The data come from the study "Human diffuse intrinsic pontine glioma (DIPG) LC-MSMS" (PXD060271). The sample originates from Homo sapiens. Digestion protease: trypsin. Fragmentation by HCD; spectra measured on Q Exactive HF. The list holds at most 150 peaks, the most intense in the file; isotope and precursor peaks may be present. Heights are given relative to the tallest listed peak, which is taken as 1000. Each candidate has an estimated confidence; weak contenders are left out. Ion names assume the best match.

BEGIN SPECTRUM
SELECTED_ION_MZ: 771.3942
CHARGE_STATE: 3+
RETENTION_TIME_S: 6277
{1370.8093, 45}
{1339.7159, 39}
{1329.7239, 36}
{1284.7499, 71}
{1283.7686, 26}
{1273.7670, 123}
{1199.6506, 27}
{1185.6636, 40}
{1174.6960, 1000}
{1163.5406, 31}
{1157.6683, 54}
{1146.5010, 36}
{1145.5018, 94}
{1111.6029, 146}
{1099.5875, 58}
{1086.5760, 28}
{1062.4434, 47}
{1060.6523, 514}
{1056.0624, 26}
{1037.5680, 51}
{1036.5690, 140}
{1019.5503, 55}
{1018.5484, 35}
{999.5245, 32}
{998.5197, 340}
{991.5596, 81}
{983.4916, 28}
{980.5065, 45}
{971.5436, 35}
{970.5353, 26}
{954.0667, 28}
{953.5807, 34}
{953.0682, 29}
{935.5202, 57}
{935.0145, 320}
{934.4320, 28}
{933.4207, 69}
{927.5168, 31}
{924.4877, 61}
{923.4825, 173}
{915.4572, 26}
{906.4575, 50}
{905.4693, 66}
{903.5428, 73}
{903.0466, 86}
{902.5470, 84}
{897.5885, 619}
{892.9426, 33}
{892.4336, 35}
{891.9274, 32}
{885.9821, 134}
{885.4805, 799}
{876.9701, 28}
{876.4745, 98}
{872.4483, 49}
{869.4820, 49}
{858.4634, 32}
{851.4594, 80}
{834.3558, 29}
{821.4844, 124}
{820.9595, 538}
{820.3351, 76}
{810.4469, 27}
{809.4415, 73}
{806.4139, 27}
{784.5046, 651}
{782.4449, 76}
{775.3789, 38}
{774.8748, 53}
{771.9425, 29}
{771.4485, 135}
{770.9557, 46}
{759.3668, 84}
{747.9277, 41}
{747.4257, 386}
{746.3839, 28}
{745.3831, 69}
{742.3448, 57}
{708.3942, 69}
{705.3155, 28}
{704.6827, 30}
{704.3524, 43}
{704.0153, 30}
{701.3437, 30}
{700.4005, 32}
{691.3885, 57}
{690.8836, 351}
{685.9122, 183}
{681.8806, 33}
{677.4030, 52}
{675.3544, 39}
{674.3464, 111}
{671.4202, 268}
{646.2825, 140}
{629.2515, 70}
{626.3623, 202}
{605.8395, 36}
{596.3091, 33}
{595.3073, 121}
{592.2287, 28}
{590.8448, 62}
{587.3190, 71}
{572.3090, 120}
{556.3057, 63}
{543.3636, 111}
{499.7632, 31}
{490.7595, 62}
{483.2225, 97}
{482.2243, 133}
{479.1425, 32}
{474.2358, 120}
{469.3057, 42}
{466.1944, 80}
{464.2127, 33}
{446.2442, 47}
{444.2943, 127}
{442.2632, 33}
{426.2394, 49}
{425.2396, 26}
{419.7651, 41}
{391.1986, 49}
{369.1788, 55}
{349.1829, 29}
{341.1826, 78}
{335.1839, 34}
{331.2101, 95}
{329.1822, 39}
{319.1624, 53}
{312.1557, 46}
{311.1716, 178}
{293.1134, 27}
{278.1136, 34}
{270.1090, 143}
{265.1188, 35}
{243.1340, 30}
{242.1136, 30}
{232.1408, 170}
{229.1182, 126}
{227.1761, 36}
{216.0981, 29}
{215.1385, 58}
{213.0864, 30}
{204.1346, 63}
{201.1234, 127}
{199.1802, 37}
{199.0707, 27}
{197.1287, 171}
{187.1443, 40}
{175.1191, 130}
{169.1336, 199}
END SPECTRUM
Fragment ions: 204.1346 [y(2) +GK], 319.1624 [y(3) +D], 482.2243 [y(4) +Y], 595.3073 [y(5) +I], 708.3942 [y(6) +L], 809.4415 [y(7) +T], 923.4825 [y(8) +N], 1036.5690 [y(9) +L], 229.1182 [b(2) +VE], 705.3155 [b(6)], 820.3351 [b(7) +D], 933.4207 [b(8) +I], 464.2127 [y(4)-18], 905.4693 [y(8)-18], 906.4575 [y(8)-17], 1018.5484 [y(9)-18], 1019.5503 [y(9)-17], 1145.5018 [b(10)-18], 201.1234 [a(2)], 596.3091 [y(5)+i], 810.4469 [y(7)+i], 924.4877 [y(8)+i], 934.4320 [b(8)+i], 1037.5680 [y(9)+i], 1146.5010 [b(10)-18+i]
Possible sequences:
* VELSM(+15.99)EDIETILNTLIYDGK	90%
Chemical formula: C101H166N22O37S | Calculated mass: 2311.1505 Da | Share of listed intensity explained: 12% | Bonds covered: 12 of 19 | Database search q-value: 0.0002 | Protein: DNA-directed RNA polymerase III subunit RPC6 (POLR3F, Q9H1D9)